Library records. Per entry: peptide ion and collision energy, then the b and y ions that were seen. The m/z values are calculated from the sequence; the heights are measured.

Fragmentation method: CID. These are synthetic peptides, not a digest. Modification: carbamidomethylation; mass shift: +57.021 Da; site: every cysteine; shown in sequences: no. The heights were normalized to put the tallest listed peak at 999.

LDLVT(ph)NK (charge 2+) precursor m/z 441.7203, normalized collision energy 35
147.113 = 40 [y1], 229.118 = 529 [b2], 261.156 = 110 [y2]
271.123 = 10 [y4++], 327.665 = 140 [y5++], 342.202 = 320 [b3]
385.178 = 90 [y6++], 541.238 = 290 [y4], 622.285 = 40 [b5]
654.322 = 999 [y5], 736.328 = 30 [b6], 769.349 = 200 [y6]

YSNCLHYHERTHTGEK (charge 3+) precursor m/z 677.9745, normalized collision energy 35
251.103 = 40 [b2], 333.177 = 40 [y3], 365.146 = 20 [b3]
388.163 = 10 [b6++], 414.720 = 70 [y7++], 434.225 = 100 [y4]
479.241 = 70 [y8++], 525.176 = 50 [b4], 538.224 = 40 [b8++]
547.771 = 180 [y9++], 571.283 = 30 [y5], 629.302 = 619 [y10++]
638.260 = 70 [b5], 672.331 = 350 [y6], 697.832 = 480 [y11++]
731.320 = 20 [b11++], 754.374 = 400 [y12++], 775.319 = 150 [b6]
799.849 = 160 [b12++], 828.432 = 80 [y7], 834.389 = 529 [y13++]
850.373 = 50 [b13++], 878.884 = 40 [b14++], 891.410 = 999 [y14++]
934.926 = 559 [y15++], 938.383 = 50 [b7], 943.405 = 500 [b15++]
957.475 = 10 [y8], 1075.441 = 30 [b8], 1094.534 = 20 [y9]
1204.484 = 40 [b9]

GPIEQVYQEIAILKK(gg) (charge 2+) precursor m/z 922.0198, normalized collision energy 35
261.156 = 100 [y1], 389.251 = 529 [y2], 397.208 = 70 [b4]
464.795 = 10 [y7++], 502.335 = 789 [y3], 525.267 = 100 [b5]
615.419 = 440 [y4], 624.335 = 240 [b6], 659.890 = 30 [y10++]
686.456 = 679 [y5], 723.919 = 20 [y11++], 787.398 = 250 [b7]
788.441 = 180 [y12++], 799.540 = 310 [y6], 844.983 = 40 [y13++]
893.509 = 110 [y14++], 928.583 = 110 [y7], 1044.500 = 180 [b9]
1056.641 = 300 [y8], 1157.584 = 330 [b10], 1219.704 = 999 [y9]
1228.621 = 390 [b11], 1318.773 = 370 [y10], 1341.705 = 609 [b12]
1446.832 = 160 [y11], 1454.789 = 400 [b13], 1575.874 = 90 [y12]
1582.884 = 90 [b14], 1688.958 = 10 [y13]

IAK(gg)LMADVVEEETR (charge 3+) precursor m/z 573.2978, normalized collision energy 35
175.119 = 30 [y1], 185.128 = 20 [b2], 267.630 = 10 [y4++]
276.167 = 120 [y2], 332.151 = 60 [y5++], 371.718 = 20 [b6++]
381.685 = 230 [y6++], 405.209 = 180 [y3], 427.266 = 80 [b3]
429.231 = 100 [b7++], 431.219 = 90 [y7++], 478.765 = 450 [b8++]
488.733 = 50 [y8++], 524.251 = 50 [y9++], 528.299 = 410 [b9++]
534.252 = 490 [y4], 540.350 = 70 [b4], 589.772 = 30 [y10++]
592.821 = 200 [b10++], 646.314 = 80 [y11++], 657.342 = 130 [b11++]
663.294 = 999 [y5], 671.391 = 140 [b5], 721.863 = 90 [b12++]
742.428 = 130 [b6], 762.363 = 629 [y6], 767.383 = 270 [y12++]
772.387 = 80 [b13++], 802.901 = 60 [y13++], 857.455 = 140 [b7]
861.431 = 30 [y7], 956.523 = 330 [b8], 976.458 = 20 [y8]
1055.592 = 80 [b9]

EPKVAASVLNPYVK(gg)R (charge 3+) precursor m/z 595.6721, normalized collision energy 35
175.119 = 20 [y1], 227.103 = 70 [b2], 227.637 = 100 [b4++]
340.198 = 20 [y4++], 355.198 = 20 [b3], 388.724 = 929 [y5++]
391.724 = 20 [b8++], 417.257 = 90 [y2], 445.746 = 350 [y6++]
448.266 = 40 [b9++], 502.288 = 180 [y7++], 505.287 = 60 [b10++]
516.325 = 110 [y3], 525.303 = 10 [b5], 551.822 = 150 [y8++]
630.857 = 10 [y10++], 635.346 = 10 [b12++], 666.375 = 50 [y11++]
679.389 = 110 [y4], 683.372 = 10 [b7], 684.880 = 20 [b13++]
776.441 = 999 [y5], 779.957 = 490 [y13++], 782.441 = 60 [b8]
805.949 = 20 [b14++], 828.483 = 20 [y14++], 890.484 = 280 [y6]
895.525 = 50 [b9], 1003.568 = 20 [y7], 1009.568 = 40 [b10]

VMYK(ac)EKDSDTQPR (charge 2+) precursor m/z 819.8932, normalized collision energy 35
272.172 = 120 [y2], 394.180 = 20 [b3], 400.230 = 50 [y3]
411.215 = 40 [b6++], 501.278 = 999 [y4], 564.285 = 70 [b4]
616.305 = 80 [y5], 623.307 = 150 [y10++], 693.328 = 120 [b5]
703.337 = 569 [y6], 704.839 = 709 [y11++], 770.359 = 230 [y12++]
936.450 = 270 [b7], 946.459 = 400 [y8], 1023.482 = 30 [b8]
1075.501 = 430 [y9], 1138.509 = 589 [b9], 1239.556 = 30 [b10]
1245.607 = 110 [y10], 1367.615 = 100 [b11], 1408.670 = 60 [y11]

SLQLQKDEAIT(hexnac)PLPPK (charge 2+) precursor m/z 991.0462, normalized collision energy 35
329.182 = 60 [b3], 341.218 = 509 [y3], 442.266 = 70 [b4]
454.302 = 20 [y4], 471.748 = 10 [b8++], 551.355 = 270 [y5]
570.325 = 100 [b5], 642.340 = 50 [y10++], 698.420 = 20 [b6]
715.872 = 30 [b11++], 770.417 = 60 [y12++], 813.446 = 180 [b7]
826.959 = 50 [y13++], 855.482 = 280 [y6], 869.467 = 20 [b14++]
890.988 = 999 [y14++], 917.993 = 30 [b15++], 942.489 = 310 [b8]
947.530 = 819 [y15++], 968.566 = 260 [y7], 1013.526 = 110 [b9]
1039.603 = 140 [y8], 1126.610 = 470 [b10], 1168.646 = 140 [y9]
1283.673 = 430 [y10], 1411.768 = 190 [y11], 1430.737 = 40 [b11]
1539.826 = 50 [y12], 1640.874 = 180 [b13], 1737.927 = 40 [b14]
1780.969 = 80 [y14]

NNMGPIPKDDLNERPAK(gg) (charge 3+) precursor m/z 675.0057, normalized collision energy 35
215.126 = 20 [y3++], 229.093 = 120 [b2], 261.156 = 150 [y1]
293.177 = 10 [y4++], 332.193 = 30 [y2], 360.134 = 190 [b3]
414.720 = 90 [y6++], 417.155 = 120 [b4], 426.723 = 140 [b8++]
429.246 = 130 [y3], 471.262 = 90 [y7++], 484.237 = 40 [b9++]
514.208 = 30 [b5], 528.775 = 200 [y8++], 541.750 = 160 [b10++]
585.347 = 160 [y4], 586.289 = 70 [y9++], 598.292 = 150 [b11++]
627.292 = 140 [b6], 650.336 = 150 [y10++], 655.314 = 90 [b12++]
698.863 = 420 [y11++], 714.389 = 150 [y5], 719.835 = 90 [b13++]
724.345 = 40 [b7], 755.405 = 50 [y12++], 797.886 = 220 [b14++]
803.931 = 729 [y13++], 828.432 = 120 [y6], 832.442 = 999 [y14++]
846.412 = 100 [b15++], 852.440 = 90 [b8], 881.931 = 250 [b16++]
897.962 = 360 [y15++], 941.516 = 40 [y7], 954.983 = 200 [y16++]
967.467 = 30 [b9], 1056.543 = 20 [y8], 1082.494 = 30 [b10]
1171.570 = 10 [y9]

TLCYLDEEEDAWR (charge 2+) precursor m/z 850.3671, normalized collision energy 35
361.198 = 190 [y2], 375.170 = 70 [b3], 432.235 = 140 [y3]
538.233 = 80 [b4], 547.262 = 260 [y4], 651.317 = 140 [b5]
676.305 = 260 [y5], 743.301 = 999 [y11++], 766.344 = 160 [b6]
799.843 = 20 [y12++], 805.348 = 280 [y6], 895.387 = 90 [b7]
934.390 = 290 [y7], 1024.429 = 110 [b8], 1049.417 = 879 [y8]
1153.472 = 130 [b9], 1162.501 = 470 [y9], 1268.499 = 100 [b10]
1325.564 = 380 [y10], 1339.536 = 150 [b11], 1485.595 = 180 [y11]
1525.615 = 170 [b12]

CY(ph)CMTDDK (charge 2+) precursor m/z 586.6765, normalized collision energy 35
262.140 = 589 [y2], 377.167 = 380 [y3], 404.068 = 400 [b2]
478.214 = 729 [y4], 564.098 = 370 [b3], 609.255 = 320 [y5]
695.139 = 160 [b4], 769.286 = 999 [y6], 796.186 = 80 [b5]
911.213 = 539 [b6], 1012.315 = 80 [y7], 1026.240 = 180 [b7]

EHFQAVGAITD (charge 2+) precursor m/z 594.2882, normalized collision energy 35
235.092 = 350 [y2], 267.109 = 10 [b2], 348.177 = 110 [y3]
414.177 = 20 [b3], 419.214 = 30 [y4], 420.704 = 50 [b8++]
476.235 = 290 [y5], 477.246 = 320 [b9++], 527.769 = 999 [b10++]
529.767 = 30 [y10++], 542.236 = 60 [b4], 575.304 = 130 [y6]
613.273 = 100 [b5], 646.341 = 60 [y7], 712.341 = 470 [b6]
769.363 = 60 [b7], 774.399 = 10 [y8], 840.400 = 380 [b8]
921.468 = 10 [y9], 953.484 = 829 [b9]

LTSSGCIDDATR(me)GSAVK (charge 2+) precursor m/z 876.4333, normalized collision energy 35
302.171 = 10 [b3], 317.218 = 10 [y3], 389.203 = 30 [b4]
402.240 = 20 [y8++], 446.225 = 70 [b5], 461.272 = 90 [y5]
517.267 = 10 [y10++], 606.255 = 40 [b6], 631.389 = 90 [y6]
646.301 = 60 [b12++], 653.825 = 80 [y12++], 682.335 = 210 [y13++]
718.328 = 30 [b14++], 719.339 = 70 [b7], 725.851 = 430 [y14++]
732.436 = 150 [y7], 753.846 = 30 [b15++], 769.367 = 919 [y15++]
803.473 = 999 [y8], 819.891 = 809 [y16++], 834.366 = 260 [b8]
918.500 = 969 [y9], 949.393 = 180 [b9], 1020.430 = 20 [b10]
1033.527 = 410 [y10], 1121.478 = 20 [b11], 1146.611 = 350 [y11]
1291.595 = 150 [b12], 1306.642 = 60 [y12], 1348.616 = 90 [b13]
1363.663 = 160 [y13], 1435.648 = 50 [b14], 1450.695 = 30 [y14]
1506.685 = 130 [b15], 1537.728 = 40 [y15], 1605.754 = 160 [b16]
1638.775 = 10 [y16]